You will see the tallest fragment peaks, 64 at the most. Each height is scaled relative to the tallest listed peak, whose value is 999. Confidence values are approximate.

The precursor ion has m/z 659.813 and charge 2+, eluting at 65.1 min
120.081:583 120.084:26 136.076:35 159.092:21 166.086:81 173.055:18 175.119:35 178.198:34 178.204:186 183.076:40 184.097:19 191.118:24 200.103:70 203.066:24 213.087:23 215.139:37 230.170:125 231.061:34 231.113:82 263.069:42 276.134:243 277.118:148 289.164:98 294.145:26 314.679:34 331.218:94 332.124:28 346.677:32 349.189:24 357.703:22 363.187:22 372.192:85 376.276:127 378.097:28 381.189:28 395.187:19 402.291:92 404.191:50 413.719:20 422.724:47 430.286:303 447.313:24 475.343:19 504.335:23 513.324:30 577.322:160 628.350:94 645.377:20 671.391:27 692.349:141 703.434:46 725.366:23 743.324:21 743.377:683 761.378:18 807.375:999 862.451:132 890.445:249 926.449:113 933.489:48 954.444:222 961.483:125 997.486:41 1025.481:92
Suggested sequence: (tmt)-TVM(ox)DDFAQF
Reliability: 0.99
Could also be: none
Mods: a TMT 6/10/11-plex tag on the N-terminus and oxidation on M3
Calculated mass: 1317.6114 Da
Share of listed intensity explained: 75%
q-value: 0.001
Protein's organism: Mus musculus
Specificity: one end was not made by the enzyme
Order not shown by the fragments: none
Matched peaks: immonium F = 120.081, y1 = 166.086, internal AQ = 200.103, internal DD-CO = 203.066, tag ion = 230.170, internal DD = 231.061, internal M(ox)D = 263.069, y2-H2O = 276.134, y2-NH3 = 277.118, y2 = 294.145, b1 = 331.218, internal M(ox)DD = 378.097, a2 = 402.291, b2 = 430.286, b3-CH4SO = 513.324, b3 = 577.322, b4-CH4SO = 628.350, b4 = 692.349, b5-CH4SO = 743.377, b5 = 807.375, b6-CH4SO = 890.445, a6 = 926.449, b6 = 954.444, b7-CH4SO = 961.483, a7 = 997.486, b7 = 1025.481

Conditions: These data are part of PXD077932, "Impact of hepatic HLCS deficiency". The sample was prepared from Mus musculus. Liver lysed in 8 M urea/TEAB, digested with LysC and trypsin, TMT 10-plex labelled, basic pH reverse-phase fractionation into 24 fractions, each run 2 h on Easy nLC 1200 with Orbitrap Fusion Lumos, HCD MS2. Recorded for this sample: run type: fraction series; material: liver; genotype: Hlcs floxed; time: 24 h fasted; tmt mix: eGFP-injected control and iCre-injected Hlcs liver knockout; fraction: 22. The digesting enzyme was trypsin. Fragmentation: HCD; instrument: Orbitrap Fusion Lumos.